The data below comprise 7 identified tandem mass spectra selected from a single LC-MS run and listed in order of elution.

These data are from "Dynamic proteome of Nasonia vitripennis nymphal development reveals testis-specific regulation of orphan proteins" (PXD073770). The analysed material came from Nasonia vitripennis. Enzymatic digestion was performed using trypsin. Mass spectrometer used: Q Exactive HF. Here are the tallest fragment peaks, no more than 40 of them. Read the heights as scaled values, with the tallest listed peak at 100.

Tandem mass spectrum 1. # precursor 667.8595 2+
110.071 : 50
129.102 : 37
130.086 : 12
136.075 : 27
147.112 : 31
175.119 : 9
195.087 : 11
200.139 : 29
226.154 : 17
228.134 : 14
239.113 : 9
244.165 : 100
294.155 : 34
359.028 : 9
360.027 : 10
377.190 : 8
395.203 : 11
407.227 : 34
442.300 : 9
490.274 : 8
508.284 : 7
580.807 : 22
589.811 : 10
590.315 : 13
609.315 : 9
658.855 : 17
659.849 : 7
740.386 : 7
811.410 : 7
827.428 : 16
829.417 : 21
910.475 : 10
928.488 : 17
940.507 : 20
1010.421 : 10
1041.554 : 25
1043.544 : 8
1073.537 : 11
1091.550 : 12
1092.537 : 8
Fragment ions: 147.112 [y1 +K]; 244.165 [y2 +P]; 407.227 [y3 +Y]; 740.386 [y6 +YAV]; 827.428 [y7 +S]; 940.507 [y8 +L]; 1041.554 [y9 +T]; 589.811 [y10(2+) +H]; 294.155 [b3 +VGH]; 395.203 [b4 +T]; 508.284 [b5 +L]; 829.417 [b8 +SYA]; 928.488 [b9 +V]; 1091.550 [b10 +Y]; 130.086 [y1-NH3]; 226.154 [y2-H2O]; 580.807 [y10-H2O(2+)]; 609.315 [y11-H2O(2+)]; 377.190 [b4-H2O]; 490.274 [b5-H2O]; 811.410 [b8-H2O]; 910.475 [b9-H2O]; 1073.537 [b10-H2O]; 129.102 [a2]; 658.855 [p-H2O(2+)]; 195.087 [GH internal]; 239.113 [HT internal]; 110.071 [Imm-H]; 136.075 [Imm-Y]; 590.315 [y10(2+)+i]
Possible identities:
  VGHTLSYAVYPK (very strong, 99%)
Modified residues: none | Molecular formula: C63H95N15O17 | Precursor mass error: +1.1 ppm

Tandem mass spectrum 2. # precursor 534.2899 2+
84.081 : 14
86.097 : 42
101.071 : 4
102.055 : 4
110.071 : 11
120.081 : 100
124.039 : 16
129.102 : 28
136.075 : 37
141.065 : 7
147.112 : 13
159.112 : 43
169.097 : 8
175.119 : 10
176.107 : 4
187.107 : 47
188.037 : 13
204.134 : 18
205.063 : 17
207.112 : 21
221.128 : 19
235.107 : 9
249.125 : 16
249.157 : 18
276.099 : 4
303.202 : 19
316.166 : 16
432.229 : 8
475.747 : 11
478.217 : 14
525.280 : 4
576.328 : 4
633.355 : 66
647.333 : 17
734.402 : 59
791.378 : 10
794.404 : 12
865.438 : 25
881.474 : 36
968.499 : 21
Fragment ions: 147.112 [y1 +K]; 204.134 [y2 +G]; 303.202 [y3 +V]; 576.328 [y6 +SSV]; 633.355 [y7 +G]; 734.402 [y8 +T]; 881.474 [y9 +F]; 968.499 [y10 +S]; 187.107 [b2 +VS]; 129.102 [y1-H2O]; 432.229 [y9-H2O(2+)]; 475.747 [y10-H2O(2+)]; 169.097 [b2-H2O]; 316.166 [b3-H2O]; 159.112 [a2]; 525.280 [p-H2O(2+)]; 207.112 [SF-CO internal]; 221.128 [FT-CO internal]; 235.107 [SF internal]; 249.125 [FT internal]; 84.081 [Imm-K-NH3]; 120.081 [Imm-F]
Possible identities:
  VSFTGSSVVGK (very strong, 99%)
Modified residues: none | Molecular formula: C47H78N12O16 | Precursor mass error: -0.6 ppm
Another precursor seems to contribute: GM[Oxidation]AFTIEER, 2+, precursor 535.25. Ions: 175.119 [y1]; 205.063 [b2]; 276.099 [b3]; 647.333 [y5]; 794.404 [y6]; 865.438 [y7]

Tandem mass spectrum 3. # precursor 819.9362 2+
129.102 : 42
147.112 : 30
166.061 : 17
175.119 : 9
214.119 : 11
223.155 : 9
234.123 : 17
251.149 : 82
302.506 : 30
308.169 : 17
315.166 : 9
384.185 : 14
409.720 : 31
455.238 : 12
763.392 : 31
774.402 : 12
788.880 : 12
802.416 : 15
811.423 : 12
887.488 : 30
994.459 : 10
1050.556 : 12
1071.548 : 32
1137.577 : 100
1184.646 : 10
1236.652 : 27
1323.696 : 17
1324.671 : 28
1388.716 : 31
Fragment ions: 147.112 [y1 +K]; 1071.548 [y11]; 1388.716 [y14 +GFI]; 763.392 [y15(2+) +H]; 251.149 [b2 +LH]; 308.169 [b3 +G]; 455.238 [b4 +F]; 129.102 [y1-H2O]; 223.155 [a2]; 811.423 [p-NH3(2+)]
Possible identities:
  LHGFINGGNVNNAALK (strong, 90%)
Modified residues: none | Molecular formula: C72H115N23O21 | Precursor mass error: -3.6 ppm

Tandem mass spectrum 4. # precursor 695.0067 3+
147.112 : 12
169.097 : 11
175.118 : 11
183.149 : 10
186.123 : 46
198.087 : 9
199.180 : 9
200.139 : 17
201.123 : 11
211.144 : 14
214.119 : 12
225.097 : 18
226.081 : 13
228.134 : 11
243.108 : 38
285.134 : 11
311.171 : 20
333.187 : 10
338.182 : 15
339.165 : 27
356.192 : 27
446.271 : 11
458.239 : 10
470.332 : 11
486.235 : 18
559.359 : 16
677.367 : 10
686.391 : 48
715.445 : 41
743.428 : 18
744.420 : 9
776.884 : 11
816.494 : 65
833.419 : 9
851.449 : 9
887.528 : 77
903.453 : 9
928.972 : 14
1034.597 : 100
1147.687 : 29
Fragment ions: 147.112 [y1 +K]; 470.332 [y4 +PIL]; 851.449 [y7 +HDE]; 776.884 [y13(2+)]; 833.419 [y14(2+) +L]; 214.119 [b2 +NV]; 186.123 [a2]
Possible identities:
  NVGM[Oxidation]LAEMLQEHDEPILK (strong, 85%)
Modified residues: oxidation on M4 | Molecular formula: C89H147N23O30S2 | Precursor mass error: -6.9 ppm
Another precursor seems to contribute: QNIFATGVILASR, 2+, precursor 695.40. Ions: 175.118 [y1]; 243.108 [b2]; 333.187 [y3]; 356.192 [b3]; 446.271 [y4]; 715.445 [y7]; 816.494 [y8]; 887.528 [y9]; 1034.597 [y10]

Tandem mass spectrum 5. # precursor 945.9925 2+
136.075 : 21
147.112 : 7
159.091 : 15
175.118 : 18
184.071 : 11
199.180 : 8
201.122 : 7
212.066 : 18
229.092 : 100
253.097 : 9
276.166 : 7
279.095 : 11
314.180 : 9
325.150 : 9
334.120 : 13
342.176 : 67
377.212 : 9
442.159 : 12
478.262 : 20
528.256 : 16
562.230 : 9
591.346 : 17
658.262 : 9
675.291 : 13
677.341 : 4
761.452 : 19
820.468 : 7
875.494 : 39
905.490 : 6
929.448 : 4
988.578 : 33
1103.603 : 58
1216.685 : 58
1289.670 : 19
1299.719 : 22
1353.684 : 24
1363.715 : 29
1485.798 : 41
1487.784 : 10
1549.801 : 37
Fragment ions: 175.118 [y1 +R]; 276.166 [y2 +T]; 377.212 [y3 +T]; 478.262 [y4 +T]; 591.346 [y5 +L]; 761.452 [y7 +GL]; 875.494 [y8 +N]; 988.578 [y9 +I]; 1103.603 [y10 +D]; 1216.685 [y11 +L]; 1363.715 [y12 +M[Oxidation]]; 1549.801 [y13 +W]; 229.092 [b2 +NN]; 342.176 [b3 +I]; 528.256 [b4 +W]; 675.291 [b5 +M[Oxidation]]; 1299.719 [y12-CH4SO]; 1485.798 [y13-CH4SO]; 212.066 [b2-NH3]; 325.150 [b3-NH3]; 658.262 [b5-NH3]; 314.180 [a3]; 334.120 [WM[Oxidation] internal]; 562.230 [WM[Oxidation]LD internal]; 159.091 [Imm-W]
Possible identities:
  NNIWM[Oxidation]LDINGLLTTTR (very strong, 99%)
Modified residues: oxidation on M5 | Molecular formula: C82H135N23O26S | Precursor mass error: +1.9 ppm

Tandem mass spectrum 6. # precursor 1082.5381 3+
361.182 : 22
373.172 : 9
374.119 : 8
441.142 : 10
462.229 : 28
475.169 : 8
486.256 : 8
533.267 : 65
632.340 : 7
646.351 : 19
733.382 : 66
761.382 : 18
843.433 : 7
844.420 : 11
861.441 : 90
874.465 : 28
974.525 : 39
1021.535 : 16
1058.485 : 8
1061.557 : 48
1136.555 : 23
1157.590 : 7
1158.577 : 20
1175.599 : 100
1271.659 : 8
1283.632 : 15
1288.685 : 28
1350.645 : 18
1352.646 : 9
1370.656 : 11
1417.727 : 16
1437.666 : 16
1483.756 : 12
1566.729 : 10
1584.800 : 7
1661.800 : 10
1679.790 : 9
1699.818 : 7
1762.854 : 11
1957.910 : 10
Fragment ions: 361.182 [y3 +GER]; 462.229 [y4 +T]; 533.267 [y5 +A]; 646.351 [y6 +I]; 733.382 [y7 +S]; 861.441 [y8 +Q]; 974.525 [y9 +I]; 1061.557 [y10 +S]; 1175.599 [y11 +N]; 1288.685 [y12 +I]; 1417.727 [y13 +E]; 1661.800 [y15 +DE]; 1762.854 [y16 +T]; 632.340 [b5]; 761.382 [b6 +E]; 874.465 [b7 +I]; 1021.535 [b8 +F]; 1136.555 [b9 +D]; 1283.632 [b10 +F]; 1370.656 [b11 +S]; 1483.756 [b12 +L]; 1584.800 [b13 +T]; 1699.818 [b14 +D]; 1957.910 [b16 +EE]; 843.433 [y8-H2O]; 844.420 [y8-NH3]; 1157.590 [y11-H2O]; 1158.577 [y11-NH3]; 1271.659 [y12-NH3]; 1352.646 [b11-H2O]; 374.119 [DEE internal]; 475.169 [TDEE internal]
Possible identities:
  IKENFEIFDFSLTDEEINSIQSIATGER (very strong, 99%)
Modified residues: none | Molecular formula: C143H221N35O51 | Precursor mass error: +4.6 ppm

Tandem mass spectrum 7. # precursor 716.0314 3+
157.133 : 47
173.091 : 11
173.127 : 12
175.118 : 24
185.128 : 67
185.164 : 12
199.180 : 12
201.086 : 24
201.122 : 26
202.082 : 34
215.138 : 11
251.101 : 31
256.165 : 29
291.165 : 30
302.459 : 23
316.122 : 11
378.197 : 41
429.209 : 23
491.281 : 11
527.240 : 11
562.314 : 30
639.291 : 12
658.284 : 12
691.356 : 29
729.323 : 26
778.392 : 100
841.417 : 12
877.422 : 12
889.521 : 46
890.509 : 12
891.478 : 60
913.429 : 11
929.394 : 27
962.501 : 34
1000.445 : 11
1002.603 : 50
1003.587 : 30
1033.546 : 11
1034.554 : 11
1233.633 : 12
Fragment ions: 291.165 [y3 +SGK]; 378.197 [y4 +S]; 491.281 [y5 +L]; 562.314 [y6 +A]; 691.356 [y7 +E]; 778.392 [y8 +S]; 891.478 [y9 +L]; 962.501 [y10 +A]; 1033.546 [y11 +A]; 1233.633 [y13 +AE]; 185.128 [b2 +AL]; 256.165 [b3 +A]; 913.429 [b10]; 157.133 [a2]; 173.091 [TA internal]; 173.127 [LS-CO internal]; 201.086 [AE internal]; 201.122 [LS internal]; 527.240 [PADTAA internal]; 1034.554 [y11+i]
Possible identities:
  ALAPADTAAMAEAALSEALSSGK (very strong, 99%)
Modified residues: none | Molecular formula: C90H152N24O34S | Precursor mass error: +4.7 ppm